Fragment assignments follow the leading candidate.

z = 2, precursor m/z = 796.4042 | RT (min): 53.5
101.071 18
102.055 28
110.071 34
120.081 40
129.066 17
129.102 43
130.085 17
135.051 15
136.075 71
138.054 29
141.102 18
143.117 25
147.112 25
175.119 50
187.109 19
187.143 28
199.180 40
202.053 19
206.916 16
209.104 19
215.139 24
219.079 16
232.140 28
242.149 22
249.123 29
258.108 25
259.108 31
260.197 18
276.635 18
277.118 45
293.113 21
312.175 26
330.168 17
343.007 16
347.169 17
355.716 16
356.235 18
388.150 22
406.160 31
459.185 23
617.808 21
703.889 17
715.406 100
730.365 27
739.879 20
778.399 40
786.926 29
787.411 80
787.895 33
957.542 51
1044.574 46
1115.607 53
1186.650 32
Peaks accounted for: y(6) = 715.406, y(9) = 1115.607, y(7) = 957.542, y(1) = 175.119, y(8) = 1044.574, b(2) = 277.118, immonium F = 120.081, parent-NH3++ = 787.895, y(10) = 1186.650, b(3) = 406.160, b(2)-H2O = 259.108, a(2) = 249.123, a(1) = 102.055, int(EQ) = 258.108, b(4)-H2O = 459.185, b(3)-H2O = 388.150, int(QL) = 242.149, immonium Q = 101.071
Ranked matches: {"EFEAASK[GG]GLEQLR": 0.99}
PTMs: a diglycine remnant of ubiquitin on K7 | Chemical formula: C68H110N20O24 | Theoretical neutral mass: 1590.8002 Da | Intensity explained: 43% | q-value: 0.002 | Order not shown by the fragments: E1-F2, G8-L12

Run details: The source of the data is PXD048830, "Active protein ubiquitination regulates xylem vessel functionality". organism=Arabidopsis thaliana. Recorded for this sample: material: seedling; treatment: dexamethasone (DEX); dose: 10 uM; time: 6 h; medium: Murashige and Skoog medium; extract: ubiquitin remnant (K-ε-GG) peptide immunoprecipitation. Digestion was done with trypsin. Tandem mass spectra were obtained on Q Exactive Plus by means of HCD fragmentation.